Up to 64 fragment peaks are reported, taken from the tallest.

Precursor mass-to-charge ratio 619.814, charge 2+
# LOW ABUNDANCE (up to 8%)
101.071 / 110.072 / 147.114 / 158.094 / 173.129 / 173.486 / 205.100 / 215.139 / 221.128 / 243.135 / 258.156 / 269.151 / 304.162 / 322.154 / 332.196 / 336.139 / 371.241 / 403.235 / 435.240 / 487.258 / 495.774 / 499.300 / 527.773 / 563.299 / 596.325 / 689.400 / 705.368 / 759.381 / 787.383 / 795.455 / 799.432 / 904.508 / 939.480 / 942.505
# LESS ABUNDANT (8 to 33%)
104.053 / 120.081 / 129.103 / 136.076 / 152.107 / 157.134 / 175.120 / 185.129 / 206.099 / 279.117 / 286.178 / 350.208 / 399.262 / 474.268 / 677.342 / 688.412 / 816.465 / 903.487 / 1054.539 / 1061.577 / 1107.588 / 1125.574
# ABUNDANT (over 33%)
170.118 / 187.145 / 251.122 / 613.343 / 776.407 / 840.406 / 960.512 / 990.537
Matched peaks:
175.120,y1
304.162,y2
403.235,y3
474.268,y4
688.412,y5
816.465,y6
903.487,y7
960.512,y8
1107.588,y9
279.117,b2
336.139,b3
158.094,y1-NH3
799.432,y6-NH3
942.505,y8-H2O
251.122,a2
101.071,Imm-Q
104.053,Imm-M
120.081,Imm-F
Ranking:
1. MFGSQK[hydroxyisobutyryl]AVER (0.90)
Mods: hydroxyisobutyrylation on K6 | Bonds covered: 9 of 9 | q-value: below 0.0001 | Observed mass: 1237.613 Da | Order taken from the database: none

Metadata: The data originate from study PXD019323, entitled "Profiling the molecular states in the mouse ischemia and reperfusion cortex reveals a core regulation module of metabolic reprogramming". Species of origin: Mus musculus. Proteins were subjected to digestion with trypsin. Data were collected with HCD fragmentation on Q Exactive Plus.